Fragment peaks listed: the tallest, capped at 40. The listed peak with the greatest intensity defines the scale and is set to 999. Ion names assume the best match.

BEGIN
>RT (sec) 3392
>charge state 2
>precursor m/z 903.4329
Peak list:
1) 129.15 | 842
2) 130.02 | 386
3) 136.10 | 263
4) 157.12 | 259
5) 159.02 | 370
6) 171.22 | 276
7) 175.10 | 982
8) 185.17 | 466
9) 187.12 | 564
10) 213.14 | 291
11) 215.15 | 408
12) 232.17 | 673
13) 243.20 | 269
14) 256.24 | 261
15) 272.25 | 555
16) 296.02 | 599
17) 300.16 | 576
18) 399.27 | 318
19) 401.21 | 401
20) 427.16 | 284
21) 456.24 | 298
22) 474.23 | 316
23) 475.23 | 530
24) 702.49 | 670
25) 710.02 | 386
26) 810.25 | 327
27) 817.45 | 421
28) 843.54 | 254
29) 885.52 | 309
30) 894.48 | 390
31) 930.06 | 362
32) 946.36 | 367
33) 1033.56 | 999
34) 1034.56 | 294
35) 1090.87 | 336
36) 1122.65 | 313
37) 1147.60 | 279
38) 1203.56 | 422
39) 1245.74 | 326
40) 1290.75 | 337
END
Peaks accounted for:
m/z 175.10: y1
m/z 300.16: b3
m/z 272.25: a3
m/z 215.15: a2
m/z 401.21: b4
m/z 243.20: b2
m/z 157.12: y1-H2O
Proposed peptide: EIGTIPSDVTAASEMER
ID confidence: 90%
Close rivals: nothing close
Elemental formula: C74H124N20O30S
Mass error: -0.0 ppm
Bonds covered: 4 of 16
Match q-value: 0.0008
Residues whose order the peaks leave open: E1-I2, I5-E16

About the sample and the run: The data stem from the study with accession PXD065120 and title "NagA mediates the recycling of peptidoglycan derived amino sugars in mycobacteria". Source species: Mycolicibacterium smegmatis. Sample details: material: whole cells; medium: Middlebrook 7H9; time: mid-exponential phase (OD600 0.8); genotype: wild type. Protease for the digest: trypsin. Analysis was carried out on Orbitrap Fusion. MS2 resolution: low (0.5 m/z tolerance).